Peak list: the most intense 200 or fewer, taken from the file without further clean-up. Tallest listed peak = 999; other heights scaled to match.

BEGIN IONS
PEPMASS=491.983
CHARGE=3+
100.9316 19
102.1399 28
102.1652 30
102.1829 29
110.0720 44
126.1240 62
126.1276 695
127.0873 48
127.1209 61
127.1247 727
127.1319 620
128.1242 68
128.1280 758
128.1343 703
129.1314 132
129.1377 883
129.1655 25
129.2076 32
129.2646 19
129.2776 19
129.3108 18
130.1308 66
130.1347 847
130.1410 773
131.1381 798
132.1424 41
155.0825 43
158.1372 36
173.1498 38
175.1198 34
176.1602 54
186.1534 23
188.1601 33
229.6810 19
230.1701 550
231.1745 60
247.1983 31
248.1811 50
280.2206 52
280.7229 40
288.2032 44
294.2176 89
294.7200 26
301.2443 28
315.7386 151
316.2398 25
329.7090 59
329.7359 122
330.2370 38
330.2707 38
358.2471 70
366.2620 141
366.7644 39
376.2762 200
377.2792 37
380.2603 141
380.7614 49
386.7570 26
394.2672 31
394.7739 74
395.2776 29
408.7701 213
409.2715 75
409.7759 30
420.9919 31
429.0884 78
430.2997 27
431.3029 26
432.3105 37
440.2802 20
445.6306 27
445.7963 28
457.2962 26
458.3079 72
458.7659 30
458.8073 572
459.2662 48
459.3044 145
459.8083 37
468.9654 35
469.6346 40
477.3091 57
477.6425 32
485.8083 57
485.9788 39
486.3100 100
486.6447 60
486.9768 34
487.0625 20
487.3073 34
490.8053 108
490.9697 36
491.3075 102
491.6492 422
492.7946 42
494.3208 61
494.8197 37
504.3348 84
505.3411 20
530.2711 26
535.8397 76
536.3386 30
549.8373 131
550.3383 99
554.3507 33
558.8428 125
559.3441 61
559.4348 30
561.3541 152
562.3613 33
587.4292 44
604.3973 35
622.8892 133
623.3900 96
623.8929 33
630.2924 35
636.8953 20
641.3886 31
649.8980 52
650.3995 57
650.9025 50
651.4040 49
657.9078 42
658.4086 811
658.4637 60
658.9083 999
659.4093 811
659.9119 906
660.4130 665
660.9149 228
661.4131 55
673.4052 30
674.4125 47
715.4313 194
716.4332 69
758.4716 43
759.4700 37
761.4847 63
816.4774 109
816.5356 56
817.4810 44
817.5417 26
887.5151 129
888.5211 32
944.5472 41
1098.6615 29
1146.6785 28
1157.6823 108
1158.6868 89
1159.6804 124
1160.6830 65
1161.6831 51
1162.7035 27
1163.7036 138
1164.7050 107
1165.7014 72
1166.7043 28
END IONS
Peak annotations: 376.2762: y1 +K(+229.16), 504.3348: y2 +Q, 561.3541: y3 +G, 658.4086: y4 +P, 329.7090: y4++, 715.4313: y5 +G, 816.4774: y6 +T, 887.5151: y7 +A, 587.4292: b1 +(+229.16)-K(+229.16), 294.2176: b1++, 658.4637: b2 +A, 329.7359: b2++, 380.2603: b3++ +T, 816.5356: b4 +G, 408.7701: b4++, 457.2962: b5++ +P, 485.8083: b6++ +G, 1098.6615: b7 +Q, 549.8373: b7++, 641.3886: y4-NH3, 559.4348: a1, 485.9788: precursor-H2O+++, 486.3100: precursor-NH3+++, 230.1701: intact tag, 126.1240: reporter, 126.1276: reporter, 127.1209: reporter, 127.1247: reporter, 127.1319: reporter, 128.1242: reporter, 128.1280: reporter, 128.1343: reporter, 129.1314: reporter, 129.1377: reporter, 130.1308: reporter, 130.1347: reporter, 130.1410: reporter, 131.1381: reporter, 132.1424: reporter iso1, 231.1745: intact tag iso1, 294.7200: b1++ iso1, 330.2370: b2++ iso1, 377.2792: y1 iso1, 380.7614: b3++ iso1, 409.2715: b4++ iso1, 409.7759: b4++ iso2, 486.6447: precursor-NH3+++ iso1, 486.9768: precursor-NH3+++ iso2, 487.3073: precursor-NH3+++ iso3, 505.3411: y2 iso1, 550.3383: b7++ iso1, 562.3613: y3 iso1, 716.4332: y5 iso1, 817.4810: y6 iso1, 817.5417: b4 iso1, 888.5211: y7 iso1
ID: (+229.16)-K(+229.16)ATGPGQK(+229.16)
Estimated probability: 99%
Mods: a TMT 6/10/11-plex tag on the N-terminus, a TMT 6/10/11-plex tag on K1 and a TMT 6/10/11-plex tag on K8 | Molecular formula: C57[13C]12H119N14[15N]3O17 | Backbone bonds with an ion: 7 of 7 | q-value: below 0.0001 | Neutral mass: 1472.927 Da | Order not shown by the fragments: none

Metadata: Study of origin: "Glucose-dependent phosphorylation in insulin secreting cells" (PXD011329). The sample was prepared from Rattus norvegicus. Recorded for this sample: strain: INS-1E; material: cell lysate; medium: Krebs-Ringer bicarbonate HEPES buffer; multiplexed conditions: high glucose 16.7 mM and low glucose 2.5 mM at 5, 30 and 60 min. The proteins underwent trypsin digestion. Tandem mass spectra were obtained on LTQ Orbitrap Elite.